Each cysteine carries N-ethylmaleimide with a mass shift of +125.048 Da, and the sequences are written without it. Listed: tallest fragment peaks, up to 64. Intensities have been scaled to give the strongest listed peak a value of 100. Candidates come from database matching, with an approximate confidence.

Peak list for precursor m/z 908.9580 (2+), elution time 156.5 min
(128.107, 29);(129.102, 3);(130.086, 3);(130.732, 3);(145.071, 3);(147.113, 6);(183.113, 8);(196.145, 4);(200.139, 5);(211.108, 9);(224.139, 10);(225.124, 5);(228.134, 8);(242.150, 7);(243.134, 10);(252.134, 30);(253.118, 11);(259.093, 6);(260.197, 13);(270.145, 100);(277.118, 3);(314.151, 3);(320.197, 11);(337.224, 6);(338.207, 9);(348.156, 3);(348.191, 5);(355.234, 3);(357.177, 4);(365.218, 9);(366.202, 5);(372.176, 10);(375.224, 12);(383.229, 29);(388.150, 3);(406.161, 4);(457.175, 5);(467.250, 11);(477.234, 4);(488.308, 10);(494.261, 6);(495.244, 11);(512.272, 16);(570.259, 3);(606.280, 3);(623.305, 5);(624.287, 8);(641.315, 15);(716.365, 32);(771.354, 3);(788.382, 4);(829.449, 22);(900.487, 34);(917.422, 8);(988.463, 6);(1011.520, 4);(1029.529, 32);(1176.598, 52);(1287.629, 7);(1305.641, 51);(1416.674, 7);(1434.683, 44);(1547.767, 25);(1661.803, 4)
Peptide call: unidentified
Neutral mass: 1815.901 Da

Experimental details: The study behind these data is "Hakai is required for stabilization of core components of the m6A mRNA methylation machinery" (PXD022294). The biological material was derived from Drosophila melanogaster. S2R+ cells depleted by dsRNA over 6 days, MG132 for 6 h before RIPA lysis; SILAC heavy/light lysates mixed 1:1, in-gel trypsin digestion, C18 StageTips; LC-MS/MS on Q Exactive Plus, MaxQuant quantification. Sample details: strain: S2R+; material: cells; silac mix: Hakai knockdown (heavy) vs lacZ control knockdown (light), forward. Enzyme used for proteolysis: trypsin. Fragment spectra were generated by HCD and measured on Q Exactive Plus.